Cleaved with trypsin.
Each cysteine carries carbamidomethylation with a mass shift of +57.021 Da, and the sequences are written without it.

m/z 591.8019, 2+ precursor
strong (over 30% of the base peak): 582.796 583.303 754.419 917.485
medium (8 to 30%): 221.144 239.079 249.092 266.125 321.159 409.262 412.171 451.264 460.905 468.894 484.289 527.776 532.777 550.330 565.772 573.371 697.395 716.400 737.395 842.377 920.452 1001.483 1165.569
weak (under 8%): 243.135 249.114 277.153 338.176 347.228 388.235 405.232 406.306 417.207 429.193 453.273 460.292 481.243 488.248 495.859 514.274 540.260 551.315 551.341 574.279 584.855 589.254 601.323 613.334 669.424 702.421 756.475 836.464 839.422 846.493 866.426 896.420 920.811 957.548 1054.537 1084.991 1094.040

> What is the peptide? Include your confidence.
#1 QHYGFVLYR (99%)

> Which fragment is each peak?
249.09	b2-NH3
266.13	b2
277.15	int LY
321.16	y2-NH3
338.18	y2
429.19	b3
451.26	y3
527.78	y8^2
550.33	y4
582.80	p-H2O^2
583.30	p-H2O^2 M+1
697.40	y5
737.40	y6-NH3
754.42	y6
917.49	y7
1054.54	y8

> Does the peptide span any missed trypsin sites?
No missed sites.

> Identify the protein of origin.
Beta-galactosidase (GLB1, P16278), residues 411 to 419.